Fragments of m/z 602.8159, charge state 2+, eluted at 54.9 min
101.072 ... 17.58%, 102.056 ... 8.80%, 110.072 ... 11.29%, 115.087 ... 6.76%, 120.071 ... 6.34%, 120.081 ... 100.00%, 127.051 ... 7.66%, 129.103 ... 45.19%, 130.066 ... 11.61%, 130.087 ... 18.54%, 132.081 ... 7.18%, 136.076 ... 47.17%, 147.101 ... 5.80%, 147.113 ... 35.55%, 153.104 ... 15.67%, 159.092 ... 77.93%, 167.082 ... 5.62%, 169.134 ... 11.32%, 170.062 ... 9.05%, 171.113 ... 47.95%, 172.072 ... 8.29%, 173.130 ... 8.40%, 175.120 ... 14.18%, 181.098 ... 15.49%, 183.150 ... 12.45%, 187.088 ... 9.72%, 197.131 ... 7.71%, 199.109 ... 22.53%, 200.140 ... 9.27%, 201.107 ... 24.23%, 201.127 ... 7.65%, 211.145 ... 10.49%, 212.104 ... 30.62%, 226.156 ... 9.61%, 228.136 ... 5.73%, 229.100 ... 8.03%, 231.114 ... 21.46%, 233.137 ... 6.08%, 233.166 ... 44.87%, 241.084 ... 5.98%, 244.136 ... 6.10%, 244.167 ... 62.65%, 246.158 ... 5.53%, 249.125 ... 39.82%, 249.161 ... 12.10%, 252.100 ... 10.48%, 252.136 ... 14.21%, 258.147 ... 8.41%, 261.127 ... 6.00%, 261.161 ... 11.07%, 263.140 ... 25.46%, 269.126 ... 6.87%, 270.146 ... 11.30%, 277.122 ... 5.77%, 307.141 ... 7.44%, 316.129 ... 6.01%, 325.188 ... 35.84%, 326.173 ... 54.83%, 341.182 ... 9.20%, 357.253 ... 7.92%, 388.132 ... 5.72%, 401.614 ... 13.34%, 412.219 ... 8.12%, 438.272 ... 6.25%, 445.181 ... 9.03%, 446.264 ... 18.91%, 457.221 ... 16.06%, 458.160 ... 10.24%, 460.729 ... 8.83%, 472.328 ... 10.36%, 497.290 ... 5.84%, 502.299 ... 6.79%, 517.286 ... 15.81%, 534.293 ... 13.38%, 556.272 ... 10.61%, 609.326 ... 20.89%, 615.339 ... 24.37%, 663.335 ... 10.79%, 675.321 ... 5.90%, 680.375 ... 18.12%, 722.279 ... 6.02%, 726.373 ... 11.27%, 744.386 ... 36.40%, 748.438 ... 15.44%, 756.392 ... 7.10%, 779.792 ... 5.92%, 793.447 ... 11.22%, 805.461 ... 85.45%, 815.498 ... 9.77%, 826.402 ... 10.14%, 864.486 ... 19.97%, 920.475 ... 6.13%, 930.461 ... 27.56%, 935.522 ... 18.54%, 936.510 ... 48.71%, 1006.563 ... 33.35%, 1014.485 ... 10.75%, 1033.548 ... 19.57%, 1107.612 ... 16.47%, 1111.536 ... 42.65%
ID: GNPMGFEIIAR
Probability: 0.99
Mods: none
Precursor mass error: +8.5 ppm
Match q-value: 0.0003
From protein: Ribosome assembly protein RSM22, mitochondrial (RSM22, P36056)
Location: 312-322
Protein's organism: Saccharomyces cerevisiae
Fragment ions: 120.081 = F immonium, 805.461 = y7+, 936.510 = y8+, 1033.548 = y9+, 517.286 = y9++, 748.438 = y6+, 175.120 = y1+, 252.100 = b3-NH3+, 472.328 = y4+, 102.056 = E immonium, 172.072 = b2+, 269.126 = b3+, 246.158 = y2+
Probable co-eluting peptide: LFPNLLPSTYESGKDK, 3+, precursor 603.66. Ions: 147.113 = y1+, 261.161 = b2+, 534.293 = y5+, 663.335 = y6+, 826.402 = y7+, 1014.485 = y9+, 1111.536 = y10+

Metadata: Sample origin: Saccharomyces cerevisiae. Sample conditions: material: mitochondria; genotype: fmp40 deletion; method: Orbitrap Exploris 480, DDA positive mode. Protein digestion was performed with trypsin. Precursor fragmentation: HCD.